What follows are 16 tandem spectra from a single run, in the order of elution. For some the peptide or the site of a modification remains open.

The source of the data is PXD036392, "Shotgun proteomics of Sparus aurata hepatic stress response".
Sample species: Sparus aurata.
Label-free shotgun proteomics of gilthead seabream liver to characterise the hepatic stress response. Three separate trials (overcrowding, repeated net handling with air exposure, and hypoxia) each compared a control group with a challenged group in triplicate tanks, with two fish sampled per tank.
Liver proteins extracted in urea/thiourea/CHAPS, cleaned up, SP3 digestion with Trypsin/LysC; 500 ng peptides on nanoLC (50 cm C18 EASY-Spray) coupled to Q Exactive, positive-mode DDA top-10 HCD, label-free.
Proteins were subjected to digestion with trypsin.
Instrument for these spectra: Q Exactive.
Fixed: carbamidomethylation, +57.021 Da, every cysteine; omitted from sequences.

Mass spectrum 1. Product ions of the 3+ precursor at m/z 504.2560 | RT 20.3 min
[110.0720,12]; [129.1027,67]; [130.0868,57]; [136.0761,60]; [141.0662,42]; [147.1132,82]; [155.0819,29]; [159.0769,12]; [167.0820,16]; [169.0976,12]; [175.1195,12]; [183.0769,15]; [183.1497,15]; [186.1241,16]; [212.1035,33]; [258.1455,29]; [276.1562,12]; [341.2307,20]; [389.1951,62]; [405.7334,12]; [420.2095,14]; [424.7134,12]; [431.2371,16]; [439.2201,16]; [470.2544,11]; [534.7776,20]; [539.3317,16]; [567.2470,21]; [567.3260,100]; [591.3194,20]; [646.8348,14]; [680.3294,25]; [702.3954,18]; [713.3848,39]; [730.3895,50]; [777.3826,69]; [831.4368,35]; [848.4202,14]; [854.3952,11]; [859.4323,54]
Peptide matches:
1. EAELEEHREQIK | 90%
Monoisotopic mass: 1509.7423 Da
Cleavages seen: 5 of 11
Interpreted peaks:
imm. H: 110.07
y1-H2O: 129.10
y1-NH3: 130.09
y1: 147.11
b2-H2O: 183.08
y6++: 405.73
y7++: 470.25
y8++: 534.78
y9++: 591.32
y10-H2O++: 646.83
Apparently also in the isolation window: RLAPEYEK [z=2] - y2 276.16, b3 341.23, y3 439.22, b5 567.33, b6 730.39, b7 859.43

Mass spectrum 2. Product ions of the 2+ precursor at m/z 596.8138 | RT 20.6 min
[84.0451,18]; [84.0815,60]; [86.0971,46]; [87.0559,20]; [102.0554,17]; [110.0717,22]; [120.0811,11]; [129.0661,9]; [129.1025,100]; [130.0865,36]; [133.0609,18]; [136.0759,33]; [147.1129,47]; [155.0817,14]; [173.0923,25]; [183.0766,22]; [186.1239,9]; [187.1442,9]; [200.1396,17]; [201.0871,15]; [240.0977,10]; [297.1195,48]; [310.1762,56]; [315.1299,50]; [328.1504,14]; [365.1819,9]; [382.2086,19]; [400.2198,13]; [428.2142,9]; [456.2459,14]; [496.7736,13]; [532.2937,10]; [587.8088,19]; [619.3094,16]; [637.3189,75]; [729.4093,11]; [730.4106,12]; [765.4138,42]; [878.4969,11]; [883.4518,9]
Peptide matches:
1. EANIKPTEYK | 99%
Monoisotopic mass: 1191.6136 Da
Cleavages seen: 7 of 9
Interpreted peaks:
imm. E-H2O: 84.05
imm. K-NH3: 84.08
imm. L/I: 86.10
imm. N: 87.06
a1: 102.06
y1-H2O: 129.10
y1-NH3: 130.09
imm. Y: 136.08
y1: 147.11
a2: 173.09
b2-H2O: 183.08
b2: 201.09
b3-H2O: 297.12
y2: 310.18
b3: 315.13
PTE internal: 328.15
a4: 400.22
b4: 428.21
KPTE internal: 456.25
y8++: 496.77
y9++: 532.29
parent-H2O++: 587.81
y5-H2O: 619.31
y5: 637.32
y6: 765.41
y7: 878.50
b8: 883.45

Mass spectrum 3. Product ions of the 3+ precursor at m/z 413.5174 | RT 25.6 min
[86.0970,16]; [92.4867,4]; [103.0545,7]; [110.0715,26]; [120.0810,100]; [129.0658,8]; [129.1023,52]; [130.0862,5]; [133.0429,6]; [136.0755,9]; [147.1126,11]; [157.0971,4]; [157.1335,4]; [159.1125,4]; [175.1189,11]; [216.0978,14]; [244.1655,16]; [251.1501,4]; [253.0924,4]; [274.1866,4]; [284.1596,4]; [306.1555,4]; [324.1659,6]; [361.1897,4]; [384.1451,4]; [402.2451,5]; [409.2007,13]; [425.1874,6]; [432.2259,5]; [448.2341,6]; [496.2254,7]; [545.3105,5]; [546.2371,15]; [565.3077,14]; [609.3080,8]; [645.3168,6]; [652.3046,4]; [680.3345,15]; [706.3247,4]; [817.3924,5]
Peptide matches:
1. FGGCHDYQVR | 99%
Monoisotopic mass: 1237.5298 Da
Cleavages seen: 7 of 9
Interpreted peaks:
imm. H: 110.07
imm. F: 120.08
imm. C(cam): 133.04
imm. Y: 136.08
y1: 175.12
HD internal: 253.09
y2: 274.19
y3: 402.25
y6++: 409.20
y9++: 546.24
y4: 565.31
y5: 680.33
y6: 817.39

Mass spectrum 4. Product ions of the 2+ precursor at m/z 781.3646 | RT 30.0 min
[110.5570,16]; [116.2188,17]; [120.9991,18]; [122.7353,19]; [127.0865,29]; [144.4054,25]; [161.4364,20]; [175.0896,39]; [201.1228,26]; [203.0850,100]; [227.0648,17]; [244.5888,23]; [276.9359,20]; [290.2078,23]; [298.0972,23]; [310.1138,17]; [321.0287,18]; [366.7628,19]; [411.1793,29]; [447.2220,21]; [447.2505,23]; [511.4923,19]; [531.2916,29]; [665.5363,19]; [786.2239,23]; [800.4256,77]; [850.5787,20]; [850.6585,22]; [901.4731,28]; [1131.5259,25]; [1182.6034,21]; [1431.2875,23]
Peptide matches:
1. AMVEDDTPTAAANQK | 90%
Monoisotopic mass: 1560.7090 Da
Cleavages seen: 5 of 14
Interpreted peaks:
a2: 175.09
b2: 203.09
y5: 531.29
y8: 800.43
y9: 901.47
y11: 1131.53

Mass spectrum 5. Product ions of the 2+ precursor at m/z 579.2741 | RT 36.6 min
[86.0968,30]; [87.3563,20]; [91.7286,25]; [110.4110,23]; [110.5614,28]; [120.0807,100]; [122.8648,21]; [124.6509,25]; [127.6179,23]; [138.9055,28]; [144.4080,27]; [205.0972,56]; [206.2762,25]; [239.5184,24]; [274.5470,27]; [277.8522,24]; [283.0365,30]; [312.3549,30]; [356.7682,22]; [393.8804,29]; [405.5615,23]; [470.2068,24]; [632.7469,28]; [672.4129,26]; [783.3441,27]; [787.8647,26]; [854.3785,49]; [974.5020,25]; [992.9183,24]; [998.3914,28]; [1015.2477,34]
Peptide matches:
1. FGVAAQNCYK | 90%
Monoisotopic mass: 1156.5335 Da
Cleavages seen: 4 of 9
Interpreted peaks:
imm. F: 120.08
b2: 205.10
y3: 470.21
y6: 783.34
y7: 854.38

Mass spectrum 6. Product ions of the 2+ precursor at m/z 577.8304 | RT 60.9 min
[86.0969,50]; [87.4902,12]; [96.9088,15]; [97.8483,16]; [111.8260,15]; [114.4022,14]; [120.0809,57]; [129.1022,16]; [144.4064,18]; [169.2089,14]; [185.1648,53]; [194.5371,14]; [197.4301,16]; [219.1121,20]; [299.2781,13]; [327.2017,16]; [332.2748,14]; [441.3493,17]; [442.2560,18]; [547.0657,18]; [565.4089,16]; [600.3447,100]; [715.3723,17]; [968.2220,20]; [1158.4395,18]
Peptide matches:
1. VINIDPATGVR | 90%
Monoisotopic mass: 1153.6455 Da
Cleavages seen: 3 of 10
Interpreted peaks:
imm. L/I: 86.10
a2: 185.16
b3: 327.20
y6: 600.34
y7: 715.37

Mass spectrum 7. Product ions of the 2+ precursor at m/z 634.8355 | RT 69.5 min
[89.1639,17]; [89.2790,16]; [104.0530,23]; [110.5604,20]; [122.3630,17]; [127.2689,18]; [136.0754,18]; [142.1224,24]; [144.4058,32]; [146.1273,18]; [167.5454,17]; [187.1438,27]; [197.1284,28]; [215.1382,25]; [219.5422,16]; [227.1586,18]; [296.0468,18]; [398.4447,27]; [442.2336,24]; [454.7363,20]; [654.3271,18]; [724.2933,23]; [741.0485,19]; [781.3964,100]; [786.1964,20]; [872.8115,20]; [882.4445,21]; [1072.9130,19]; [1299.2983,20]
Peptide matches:
1. ITATTPFAGYAR | 90%
Monoisotopic mass: 1267.6561 Da
Cleavages seen: 3 of 11
Interpreted peaks:
imm. Y: 136.08
a2: 187.14
b2-H2O: 197.13
b2: 215.14
y7: 781.40
y8: 882.44

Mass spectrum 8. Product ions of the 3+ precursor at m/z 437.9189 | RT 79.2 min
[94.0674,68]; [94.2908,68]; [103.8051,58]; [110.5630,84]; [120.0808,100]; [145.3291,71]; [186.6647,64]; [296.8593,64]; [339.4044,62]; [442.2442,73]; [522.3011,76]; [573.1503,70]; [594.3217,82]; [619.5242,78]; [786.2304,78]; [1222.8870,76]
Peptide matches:
1. THLGLPVFNSVK | 60%
Interpreted peaks:
imm. F: 120.08
b5: 522.30
y5: 594.32

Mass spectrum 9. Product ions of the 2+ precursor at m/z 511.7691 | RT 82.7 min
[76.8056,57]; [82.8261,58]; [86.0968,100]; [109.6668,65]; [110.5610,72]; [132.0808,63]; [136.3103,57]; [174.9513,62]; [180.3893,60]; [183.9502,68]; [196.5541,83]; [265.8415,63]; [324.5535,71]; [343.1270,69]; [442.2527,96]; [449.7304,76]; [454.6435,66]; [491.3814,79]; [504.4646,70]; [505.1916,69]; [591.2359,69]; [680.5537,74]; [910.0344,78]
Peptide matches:
1. RREFMQR | 60%
Interpreted peaks:
b3: 442.25

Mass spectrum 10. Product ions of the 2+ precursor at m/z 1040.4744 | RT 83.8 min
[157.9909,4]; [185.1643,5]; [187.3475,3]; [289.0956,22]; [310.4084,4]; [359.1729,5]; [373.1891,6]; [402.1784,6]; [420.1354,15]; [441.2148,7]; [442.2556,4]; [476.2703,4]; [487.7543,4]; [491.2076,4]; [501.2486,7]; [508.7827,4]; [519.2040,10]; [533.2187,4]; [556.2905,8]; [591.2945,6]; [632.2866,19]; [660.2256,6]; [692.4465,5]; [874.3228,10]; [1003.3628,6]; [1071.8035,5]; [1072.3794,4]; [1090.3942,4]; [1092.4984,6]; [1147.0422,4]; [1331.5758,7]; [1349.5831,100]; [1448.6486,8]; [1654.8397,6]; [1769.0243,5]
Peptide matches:
1. VLCQMVPCGSEEVDESIK | 90%
Monoisotopic mass: 2078.9323 Da
Cleavages seen: 7 of 17
Interpreted peaks:
a2: 185.16
CQ internal: 289.10
QMV internal: 359.17
b3: 373.19
LCQ internal: 402.18
CQM internal: 420.14
y4: 476.27
b4: 501.25
CQMV internal: 519.20
LCQM internal: 533.22
y5: 591.29
b5: 632.29
PCGSEE internal: 660.23
y10: 1092.50
y12-H2O: 1331.58
y12: 1349.58
y13: 1448.65

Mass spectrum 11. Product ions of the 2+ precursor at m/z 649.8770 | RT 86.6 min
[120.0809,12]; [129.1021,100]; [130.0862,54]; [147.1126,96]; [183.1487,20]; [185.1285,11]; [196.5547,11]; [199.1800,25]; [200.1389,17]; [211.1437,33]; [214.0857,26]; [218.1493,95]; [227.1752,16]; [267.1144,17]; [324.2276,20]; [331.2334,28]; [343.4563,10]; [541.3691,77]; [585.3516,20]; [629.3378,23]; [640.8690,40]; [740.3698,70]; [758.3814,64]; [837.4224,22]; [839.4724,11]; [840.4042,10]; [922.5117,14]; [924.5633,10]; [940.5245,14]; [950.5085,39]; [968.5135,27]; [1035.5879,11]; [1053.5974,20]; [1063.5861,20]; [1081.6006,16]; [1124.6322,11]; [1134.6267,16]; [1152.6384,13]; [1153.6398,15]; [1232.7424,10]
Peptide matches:
1. EPLFRDPLLAK | 95%
Monoisotopic mass: 1297.7394 Da
Cleavages seen: 5 of 10
Interpreted peaks:
imm. F: 120.08
y1-H2O: 129.10
y1-NH3: 130.09
y1: 147.11
PL-CO internal: 183.15
LA internal: 185.13
LL-CO internal: 199.18
y2-H2O: 200.14
PL internal: 211.14
y2: 218.15
LL internal: 227.18
PLL internal: 324.23
y3: 331.23
y5: 541.37
y10++: 585.35
PLFRD internal: 629.34
parent-H2O++: 640.87
b6-H2O: 740.37
b6: 758.38
b7-H2O: 837.42
a8: 940.52
b8-H2O: 950.51
b8: 968.51
b9-H2O: 1063.59
b9: 1081.60
b10-H2O: 1134.63
b10: 1152.64
b10 iso1: 1153.64

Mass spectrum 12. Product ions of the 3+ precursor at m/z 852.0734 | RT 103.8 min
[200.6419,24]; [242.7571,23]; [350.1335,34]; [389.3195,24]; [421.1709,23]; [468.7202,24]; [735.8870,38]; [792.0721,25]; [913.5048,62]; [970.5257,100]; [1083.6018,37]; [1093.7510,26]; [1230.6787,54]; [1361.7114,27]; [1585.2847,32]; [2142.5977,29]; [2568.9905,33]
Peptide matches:
1. SDFAQACADAGVMFIGPSPETVRK | 90%
Monoisotopic mass: 2553.1992 Da
Cleavages seen: 7 of 23
Interpreted peaks:
b3: 350.13
b4: 421.17
y8: 913.50
y9: 970.53
y10: 1083.60
y11: 1230.68
y12: 1361.71

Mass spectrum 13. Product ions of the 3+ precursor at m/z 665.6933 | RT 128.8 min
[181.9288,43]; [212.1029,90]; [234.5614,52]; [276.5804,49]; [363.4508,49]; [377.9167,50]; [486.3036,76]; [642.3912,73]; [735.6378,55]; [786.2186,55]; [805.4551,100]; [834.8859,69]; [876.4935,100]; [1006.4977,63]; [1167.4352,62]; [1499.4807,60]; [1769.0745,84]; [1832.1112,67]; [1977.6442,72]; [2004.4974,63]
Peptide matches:
1. KYDQLFPNLAYGVLTPR | 90%
Monoisotopic mass: 1994.0625 Da
Cleavages seen: 5 of 16
Interpreted peaks:
y4: 486.30
y6: 642.39
y7: 805.46
y8: 876.49
b8: 1006.50

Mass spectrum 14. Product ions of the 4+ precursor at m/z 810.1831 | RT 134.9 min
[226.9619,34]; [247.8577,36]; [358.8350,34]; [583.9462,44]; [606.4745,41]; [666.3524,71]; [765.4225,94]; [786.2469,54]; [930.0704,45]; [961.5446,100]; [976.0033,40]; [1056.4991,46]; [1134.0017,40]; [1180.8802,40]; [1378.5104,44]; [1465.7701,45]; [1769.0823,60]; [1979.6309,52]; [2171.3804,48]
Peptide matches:
1. KPIHLSFDIDAIDPSVTPATGTPVVGGLTYR | 60%
Interpreted peaks:
y6: 666.35
y7: 765.42
y9: 961.54
b13: 1465.77

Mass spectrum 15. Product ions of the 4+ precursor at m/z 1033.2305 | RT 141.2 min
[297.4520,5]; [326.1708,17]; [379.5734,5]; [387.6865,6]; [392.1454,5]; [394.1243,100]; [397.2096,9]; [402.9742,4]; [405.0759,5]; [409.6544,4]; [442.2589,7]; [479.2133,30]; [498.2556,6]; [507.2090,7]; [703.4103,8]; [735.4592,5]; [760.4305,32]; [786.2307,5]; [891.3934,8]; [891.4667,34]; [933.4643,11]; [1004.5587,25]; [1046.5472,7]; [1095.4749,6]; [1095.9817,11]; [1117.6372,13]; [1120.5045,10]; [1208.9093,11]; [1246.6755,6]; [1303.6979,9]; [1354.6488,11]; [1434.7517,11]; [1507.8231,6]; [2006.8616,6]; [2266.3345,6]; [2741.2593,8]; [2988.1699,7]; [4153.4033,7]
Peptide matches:
1. YDDIPVEATGSNCPPHIESFHDVDMGEIIMGNITLSR | 90%
Monoisotopic mass: 4128.8867 Da
Cleavages seen: 11 of 36
Interpreted peaks:
DIP internal: 326.17
b3: 394.12
PVEA internal: 397.21
a4: 479.21
PVEAT internal: 498.26
b4: 507.21
y6: 703.41
y7: 760.43
y8: 891.47
y9: 1004.56
y10: 1117.64
y11: 1246.68
y12: 1303.70
y24++: 1354.65
y13: 1434.75

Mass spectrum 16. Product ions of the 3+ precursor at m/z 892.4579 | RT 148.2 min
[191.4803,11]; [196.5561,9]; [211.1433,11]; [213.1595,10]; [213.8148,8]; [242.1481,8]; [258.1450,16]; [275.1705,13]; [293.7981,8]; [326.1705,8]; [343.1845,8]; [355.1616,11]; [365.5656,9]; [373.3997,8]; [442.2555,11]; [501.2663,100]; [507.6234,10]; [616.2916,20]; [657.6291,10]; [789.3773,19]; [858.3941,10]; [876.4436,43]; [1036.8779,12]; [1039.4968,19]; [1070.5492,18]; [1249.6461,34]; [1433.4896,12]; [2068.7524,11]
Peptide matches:
1. LVEEGFNPALIQDPLYFLDPEQK | 90%
Monoisotopic mass: 2674.3530 Da
Cleavages seen: 8 of 22
Interpreted peaks:
PL internal: 211.14
b2: 213.16
IQ internal: 242.15
y2-NH3: 258.15
y2: 275.17
DPL internal: 326.17
PEQ internal: 355.16
y4: 501.27
y5: 616.29
b7: 789.38
y7: 876.44
b10: 1070.55
y10: 1249.65